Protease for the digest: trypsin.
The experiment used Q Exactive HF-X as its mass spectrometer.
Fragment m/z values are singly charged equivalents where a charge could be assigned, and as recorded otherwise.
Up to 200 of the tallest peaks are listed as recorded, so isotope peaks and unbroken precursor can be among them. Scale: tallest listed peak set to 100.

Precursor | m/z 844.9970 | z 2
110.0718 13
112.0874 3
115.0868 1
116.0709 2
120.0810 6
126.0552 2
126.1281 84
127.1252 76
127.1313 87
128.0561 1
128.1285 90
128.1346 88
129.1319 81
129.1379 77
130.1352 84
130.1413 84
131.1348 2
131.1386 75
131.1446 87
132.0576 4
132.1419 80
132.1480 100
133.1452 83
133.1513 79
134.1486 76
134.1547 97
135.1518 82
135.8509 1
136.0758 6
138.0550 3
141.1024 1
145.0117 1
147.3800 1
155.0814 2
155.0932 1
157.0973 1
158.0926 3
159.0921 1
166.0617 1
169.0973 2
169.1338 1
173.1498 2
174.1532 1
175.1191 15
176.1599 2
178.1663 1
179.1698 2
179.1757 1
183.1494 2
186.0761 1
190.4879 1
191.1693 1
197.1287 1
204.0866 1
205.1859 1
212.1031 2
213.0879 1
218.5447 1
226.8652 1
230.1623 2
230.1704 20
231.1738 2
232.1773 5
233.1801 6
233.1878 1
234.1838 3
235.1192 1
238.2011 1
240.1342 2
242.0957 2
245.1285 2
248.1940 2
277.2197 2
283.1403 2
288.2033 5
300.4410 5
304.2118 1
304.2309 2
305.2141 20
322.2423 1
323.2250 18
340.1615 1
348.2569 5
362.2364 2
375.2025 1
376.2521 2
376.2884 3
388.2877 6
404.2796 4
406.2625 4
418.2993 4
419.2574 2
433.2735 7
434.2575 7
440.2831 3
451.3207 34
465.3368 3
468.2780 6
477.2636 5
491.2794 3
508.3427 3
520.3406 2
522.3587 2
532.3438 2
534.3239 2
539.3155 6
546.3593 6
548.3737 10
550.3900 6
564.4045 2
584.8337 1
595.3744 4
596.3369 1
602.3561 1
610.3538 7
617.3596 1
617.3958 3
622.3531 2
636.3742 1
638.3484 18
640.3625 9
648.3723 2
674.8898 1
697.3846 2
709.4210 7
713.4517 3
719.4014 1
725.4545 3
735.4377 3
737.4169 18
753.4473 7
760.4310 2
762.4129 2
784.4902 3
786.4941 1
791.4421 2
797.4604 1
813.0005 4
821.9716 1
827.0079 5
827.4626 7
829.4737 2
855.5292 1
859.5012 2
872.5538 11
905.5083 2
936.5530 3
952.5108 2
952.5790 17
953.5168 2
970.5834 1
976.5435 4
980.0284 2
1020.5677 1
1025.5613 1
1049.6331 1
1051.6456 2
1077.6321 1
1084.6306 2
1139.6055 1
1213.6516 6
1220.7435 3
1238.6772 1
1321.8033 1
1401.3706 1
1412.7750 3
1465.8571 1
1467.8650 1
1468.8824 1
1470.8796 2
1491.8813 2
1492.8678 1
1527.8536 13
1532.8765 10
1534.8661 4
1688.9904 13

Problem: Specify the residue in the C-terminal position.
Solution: K = lysine.

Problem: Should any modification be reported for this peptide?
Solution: Affirmative: a TMTpro tag on the N-terminus, deamidation on Q1 and a TMTpro tag on K10.

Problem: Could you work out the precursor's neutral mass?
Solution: 1687.979 Da = 2 × (m/z − 1.00728).

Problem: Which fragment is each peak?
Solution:
| m/z | ion |
|---|---|
| 120.0810 | Imm-F |
| 126.1281 | reporter ion |
| 127.1252 | reporter ion |
| 127.1313 | reporter ion |
| 128.1285 | reporter ion |
| 128.1346 | reporter ion |
| 129.1319 | reporter ion |
| 129.1379 | reporter ion |
| 130.1352 | reporter ion |
| 130.1413 | reporter ion |
| 131.1348 | reporter ion |
| 131.1386 | reporter ion |
| 131.1446 | reporter ion |
| 132.1419 | reporter ion |
| 132.1480 | reporter ion |
| 133.1452 | reporter ion |
| 133.1513 | reporter ion |
| 134.1486 | reporter ion |
| 134.1547 | reporter ion |
| 135.1518 | reporter ion |
| 136.0758 | Imm-Y |
| 240.1342 | internal PAA |
| 305.2141 | tag ion |
| 406.2625 | a1 |
| 434.2575 | b1 |
| 451.3207 | y1 |
| 468.2780 | y6-17^2 |
| 491.2794 | b2 |
| 550.3900 | y2 |
| 610.3538 | a3 |
| 638.3484 | b3 |
| 709.4210 | a4 |
| 713.4517 | y3 |
| 719.4014 | b4-18 |
| 737.4169 | b4 |
| 784.4902 | y4 |
| 855.5292 | y5 |
| 905.5083 | b6 |
| 952.5790 | y6 |
| 976.5435 | b7 |
| 1051.6456 | y7 |
| 1139.6055 | b8 |
| 1238.6772 | b9 |
| 1688.9904 | precursor |

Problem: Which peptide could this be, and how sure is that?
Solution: [+304.2071]-Q[+0.9840]GFVPAAYVK[+304.2071]
Probability correct: 0.98
Also possible: none in contention

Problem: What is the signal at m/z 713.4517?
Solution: m/z 713.4517 represents y3, namely the last 3 residues (YVK), charge 1+.

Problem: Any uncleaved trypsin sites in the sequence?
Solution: No.